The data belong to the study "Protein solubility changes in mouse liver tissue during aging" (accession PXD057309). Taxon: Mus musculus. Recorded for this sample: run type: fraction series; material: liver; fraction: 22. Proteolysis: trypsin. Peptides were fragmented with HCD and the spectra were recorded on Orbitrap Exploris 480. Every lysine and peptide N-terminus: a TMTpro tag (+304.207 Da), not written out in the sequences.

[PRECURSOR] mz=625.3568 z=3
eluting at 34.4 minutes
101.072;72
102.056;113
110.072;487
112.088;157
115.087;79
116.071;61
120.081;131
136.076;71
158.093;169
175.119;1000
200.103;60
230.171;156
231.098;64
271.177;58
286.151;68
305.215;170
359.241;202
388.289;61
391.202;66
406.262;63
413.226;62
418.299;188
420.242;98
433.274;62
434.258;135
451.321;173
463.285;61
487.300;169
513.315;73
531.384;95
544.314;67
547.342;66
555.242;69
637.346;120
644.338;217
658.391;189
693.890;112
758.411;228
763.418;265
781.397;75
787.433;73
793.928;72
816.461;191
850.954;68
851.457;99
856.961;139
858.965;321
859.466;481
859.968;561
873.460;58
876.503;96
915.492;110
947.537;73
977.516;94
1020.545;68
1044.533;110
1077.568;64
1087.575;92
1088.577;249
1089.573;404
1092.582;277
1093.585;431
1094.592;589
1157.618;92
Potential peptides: {"QQRLEQEGLEALR": 0.99}
PTMs: only the fixed ones; Elemental formula: C73[13C]7H137N23[15N]2O26; Monoisotopic mass: 1873.0342 Da; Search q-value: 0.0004
Explained peaks:
101.072;72 <imm. Q>
102.056;113 <imm. E>
110.072;487 <none>
112.088;157 <imm. R-NH3>
115.087;79 <none>
116.071;61 <none>
120.081;131 <none>
136.076;71 <none>
158.093;169 <y1-NH3>
175.119;1000 <y1>
200.103;60 <none>
230.171;156 <none>
231.098;64 <none>
271.177;58 <y2-NH3>
286.151;68 <none>
305.215;170 <whole tag>
359.241;202 <y3>
388.289;61 <none>
391.202;66 <none>
406.262;63 <none>
413.226;62 <none>
418.299;188 <none>
420.242;98 <none>
433.274;62 <b1>
434.258;135 <none>
451.321;173 <none>
463.285;61 <none>
487.300;169 <none>
513.315;73 <none>
531.384;95 <none>
544.314;67 <b6++>
547.342;66 <none>
555.242;69 <none>
637.346;120 <b8++>
644.338;217 <none>
658.391;189 <y6>
693.890;112 <b9++>
758.411;228 <b10++>
763.418;265 <none>
781.397;75 <none>
787.433;73 <y7>
793.928;72 <b11++>
816.461;191 <none>
850.954;68 <none>
851.457;99 <none>
856.961;139 <none>
858.965;321 <none>
859.466;481 <none>
859.968;561 <none>
873.460;58 <none>
876.503;96 <none>
915.492;110 <y8>
947.537;73 <none>
977.516;94 <none>
1020.545;68 <none>
1044.533;110 <y9>
1077.568;64 <none>
1087.575;92 <none>
1088.577;249 <none>
1089.573;404 <none>
1092.582;277 <none>
1093.585;431 <none>
1094.592;589 <none>
1157.618;92 <y10>
Looks chimeric with: ELSEIAQR, charge 2, m/z 625.36; its peaks: y4 at 487.300; b2 at 547.342; b4 at 763.418; y7 at 816.461; b5 at 876.503; b6 at 947.537